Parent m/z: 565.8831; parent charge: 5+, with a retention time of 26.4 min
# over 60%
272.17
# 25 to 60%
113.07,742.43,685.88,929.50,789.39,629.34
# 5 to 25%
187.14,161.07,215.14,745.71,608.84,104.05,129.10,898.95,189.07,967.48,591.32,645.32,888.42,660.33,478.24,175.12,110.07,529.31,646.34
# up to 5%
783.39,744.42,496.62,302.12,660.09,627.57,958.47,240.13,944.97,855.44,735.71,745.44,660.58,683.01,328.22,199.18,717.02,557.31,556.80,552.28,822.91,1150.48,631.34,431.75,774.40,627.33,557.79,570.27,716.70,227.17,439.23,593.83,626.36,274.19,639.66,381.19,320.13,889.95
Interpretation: GMMSTIHSYTNDQRILDLPHKDPR (confidence 0.90)
PTMs: none; Formula: C120H193N37O38S2; Precursor mass error: +1.5 ppm; Species: Akkermansia muciniphila; Order taken from the database: G1-M2, M3-I6, H7-D12, Q13-D17, L18-D22
Fragment ions: y1 +R (175.12); y2 +P (272.17); y7++ (431.75); y12++ (744.42); y12+++ (496.62); y18+++ (735.71); b2 +GM (189.07); y10-NH3++ (593.83); a2 (161.07); int(MST-H2O) (302.12); int(MST) (320.13); int(HKD) (381.19); int(STIH) (439.23); int(PHKD) (478.24); imm M (104.05); imm H (110.07)

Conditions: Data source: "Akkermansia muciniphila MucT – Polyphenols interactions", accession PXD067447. Sample organism: Akkermansia muciniphila ATCC BAA-835. Sample details: strain: MucT (ATCC BAA-835); material: cells; medium: basal medium; treatment: vehicle control; time: 21 h. For digestion, trypsin was used. The instrument in this experiment was Orbitrap Exploris 480; ions were fragmented by HCD.